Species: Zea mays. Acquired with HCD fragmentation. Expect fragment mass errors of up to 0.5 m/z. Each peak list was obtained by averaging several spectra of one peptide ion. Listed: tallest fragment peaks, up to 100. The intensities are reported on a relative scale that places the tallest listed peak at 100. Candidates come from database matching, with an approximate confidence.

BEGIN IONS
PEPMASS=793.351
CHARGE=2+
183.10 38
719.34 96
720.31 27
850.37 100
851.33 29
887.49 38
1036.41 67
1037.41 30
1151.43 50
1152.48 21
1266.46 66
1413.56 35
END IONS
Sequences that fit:
  TAFDDWMQTVSER - confident
Modifications: none | Elemental formula: C68H100N18O24S | Matched intensity: 87% | Order not shown by the fragments: T1-A2, Q8-R13
Identified fragments: 850.37 -> y7 | 719.34 -> y6 | 1036.41 -> y8 | 1266.46 -> y10 | 1151.43 -> y9 | 1413.56 -> y11 | 1037.41 -> y8 isotope | 851.33 -> y7 isotope | 720.31 -> y6 isotope | 1152.48 -> y9 isotope